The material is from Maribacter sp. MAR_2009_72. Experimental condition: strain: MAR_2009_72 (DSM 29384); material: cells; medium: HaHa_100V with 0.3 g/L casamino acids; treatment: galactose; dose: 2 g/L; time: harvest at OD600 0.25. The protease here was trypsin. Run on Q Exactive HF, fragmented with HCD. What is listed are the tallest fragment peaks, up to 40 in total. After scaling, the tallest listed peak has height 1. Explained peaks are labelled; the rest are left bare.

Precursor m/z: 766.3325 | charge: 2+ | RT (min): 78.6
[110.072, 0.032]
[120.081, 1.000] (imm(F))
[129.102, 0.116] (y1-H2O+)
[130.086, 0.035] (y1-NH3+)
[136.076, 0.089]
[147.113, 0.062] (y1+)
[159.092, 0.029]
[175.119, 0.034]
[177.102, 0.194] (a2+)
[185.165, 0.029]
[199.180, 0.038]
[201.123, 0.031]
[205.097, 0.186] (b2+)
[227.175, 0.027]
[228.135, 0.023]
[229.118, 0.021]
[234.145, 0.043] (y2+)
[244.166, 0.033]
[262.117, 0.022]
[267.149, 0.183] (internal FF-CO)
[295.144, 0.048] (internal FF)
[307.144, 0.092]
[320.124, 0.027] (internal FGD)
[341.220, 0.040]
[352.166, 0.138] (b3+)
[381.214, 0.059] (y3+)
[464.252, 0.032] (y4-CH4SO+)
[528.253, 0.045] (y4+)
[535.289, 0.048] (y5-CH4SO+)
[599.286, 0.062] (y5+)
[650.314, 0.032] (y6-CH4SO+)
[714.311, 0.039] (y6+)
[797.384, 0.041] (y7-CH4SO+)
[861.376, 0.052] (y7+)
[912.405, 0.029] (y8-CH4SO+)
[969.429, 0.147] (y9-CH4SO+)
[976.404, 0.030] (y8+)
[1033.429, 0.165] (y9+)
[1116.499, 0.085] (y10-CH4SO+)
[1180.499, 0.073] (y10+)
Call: GFFFGDFDAM(ox)FSK [very high]
PTMs: oxidation on M10
Molecular formula: C74H94N14O20S
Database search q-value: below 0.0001
Neutral mass: 1530.650 Da